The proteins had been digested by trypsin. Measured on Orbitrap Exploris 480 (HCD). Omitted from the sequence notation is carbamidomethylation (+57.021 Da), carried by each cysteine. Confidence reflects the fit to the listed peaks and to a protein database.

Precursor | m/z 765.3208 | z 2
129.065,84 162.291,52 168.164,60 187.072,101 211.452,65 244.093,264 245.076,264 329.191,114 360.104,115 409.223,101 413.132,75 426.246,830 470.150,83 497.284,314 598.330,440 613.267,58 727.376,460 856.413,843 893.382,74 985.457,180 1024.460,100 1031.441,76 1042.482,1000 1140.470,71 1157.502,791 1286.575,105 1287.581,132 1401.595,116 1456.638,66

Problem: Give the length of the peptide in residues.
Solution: It has 15 residues.

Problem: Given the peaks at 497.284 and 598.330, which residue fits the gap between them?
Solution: Gap of 101.046 observed, consistent with residue mass 101.048 for threonine (T).

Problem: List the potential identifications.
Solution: GADEDGEEETAPGPR - confident

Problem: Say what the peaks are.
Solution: 1042.48: y10+ | 856.41: y8+ | 426.25: y4+ | 1157.50: y11+ | 727.38: y7+ | 598.33: y6+ | 497.28: y5+ | 244.09: b3+ | 245.08: DE internal | 985.46: y9+ | 1401.60: y13+ | 360.10: DED internal | 329.19: y3+ | 187.07: AD internal | 409.22: y4-NH3+ | 1024.46: y10-H2O+ | 129.07: b2+ | 470.15: b5-H2O+ | 1140.47: y11-NH3+

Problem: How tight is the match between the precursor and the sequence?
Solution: Calc. m/z 765.3212, error -0.5 ppm.

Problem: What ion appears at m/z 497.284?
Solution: The signal at m/z 497.284 corresponds to y5+, namely the last 5 residues (APGPR), charge 1+.